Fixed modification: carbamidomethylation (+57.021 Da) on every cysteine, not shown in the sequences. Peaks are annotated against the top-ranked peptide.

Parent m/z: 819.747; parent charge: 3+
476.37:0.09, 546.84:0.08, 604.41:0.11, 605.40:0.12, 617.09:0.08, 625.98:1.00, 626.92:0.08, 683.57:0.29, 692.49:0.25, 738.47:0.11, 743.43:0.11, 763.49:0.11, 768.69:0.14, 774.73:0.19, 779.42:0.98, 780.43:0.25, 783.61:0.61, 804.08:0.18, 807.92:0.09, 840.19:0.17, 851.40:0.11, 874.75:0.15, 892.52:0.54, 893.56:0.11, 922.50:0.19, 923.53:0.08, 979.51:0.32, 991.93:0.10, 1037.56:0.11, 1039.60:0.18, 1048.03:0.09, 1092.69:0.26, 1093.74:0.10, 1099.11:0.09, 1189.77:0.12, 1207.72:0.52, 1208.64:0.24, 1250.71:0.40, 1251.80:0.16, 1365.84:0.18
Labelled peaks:
y4 476.37
y5 +E 605.40
y6 +S 692.49
y7 +S 779.42
y8 +I 892.52
y9 +F 1039.60
y11 +PN 1250.71
y11++ 625.98
y12 +D 1365.84
y12++ 683.57
y14++ +GI 768.69
y15++ +A 804.08
b7 738.47
b8 +L 851.40
b9 +A 922.50
b10 +G 979.51
b11 +I 1092.69
b11++ 546.84
b12 +D 1207.72
b12++ 604.41
b15++ +PNF 783.61
b16++ +I 840.19
b19++ +SSE 991.93
b20++ +I 1048.03
y11-H2O++ 617.09
y20-H2O++ 1037.56
b17-H2O++ 874.75
y7 iso1 780.43
y8 iso1 893.56
b9 iso1 923.53
b11 iso1 1093.74
b12 iso1 1208.64
y11 iso1 1251.80
Sequence: EVHVGDTLAGIDPNFISSEITSR - very high
Theoretical neutral mass: 2456.2183 Da
Intensity explained: 91%
Backbone bonds with an ion: 13 of 22
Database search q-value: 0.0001
Source protein: Protein RocB (rocB, P39635)
Residues: 242-264
Taxon: Bacillus subtilis
Neutral mass: 2456.219 Da
Stretches of unproven order: E1-T7, P13-N14, T21-R23

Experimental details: Organism(s): Bacillus subtilis subsp. subtilis str. 168. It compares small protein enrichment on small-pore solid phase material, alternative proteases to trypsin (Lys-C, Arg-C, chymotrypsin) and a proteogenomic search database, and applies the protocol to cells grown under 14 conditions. Cleaved with trypsin. Fragmented by CID. Low-resolution MS/MS; allow 0.5 m/z on fragment masses.